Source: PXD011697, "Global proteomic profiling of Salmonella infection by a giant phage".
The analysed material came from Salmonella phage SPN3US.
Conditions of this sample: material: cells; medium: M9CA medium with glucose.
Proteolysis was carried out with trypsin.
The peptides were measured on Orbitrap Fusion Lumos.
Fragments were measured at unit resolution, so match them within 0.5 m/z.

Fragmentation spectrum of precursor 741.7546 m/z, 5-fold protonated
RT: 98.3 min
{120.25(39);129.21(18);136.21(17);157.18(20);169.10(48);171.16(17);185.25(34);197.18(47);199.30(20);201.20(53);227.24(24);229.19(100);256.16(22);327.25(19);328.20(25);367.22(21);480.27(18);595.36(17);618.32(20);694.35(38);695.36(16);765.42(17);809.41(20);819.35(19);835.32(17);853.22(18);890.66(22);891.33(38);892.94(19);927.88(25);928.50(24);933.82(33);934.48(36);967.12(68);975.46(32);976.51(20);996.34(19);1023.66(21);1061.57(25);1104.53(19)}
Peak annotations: 618.32 y7; 765.42 y8 +F; 975.46 y10 +PI; 1104.53 y11 +E; 933.82 y25+++; 967.12 y26+++ +V; 1023.66 y28+++ +GI; 229.19 b2 +VE; 328.20 b3 +V; 694.35 b7; 201.20 a2; 809.41 y22+++ or b15-H2O++; 120.25 F immonium; 695.36 b7 iso1; 976.51 y10 iso1
Candidate sequences:
* VEVPVLGIVENMSMHIC(cam)SNC(cam)GHHEPIFGTGGAQK: 90%
Modified residues: carbamidomethylation on C17 and carbamidomethylation on C20 | Formula: C158H250N46O49S4 | Monoisotopic mass: 3703.7368 Da | Measured neutral mass: 3703.737 Da | Residues the ladder does not order: V1-E2, P4-L6, E10-H23, P25-I26, G28-K34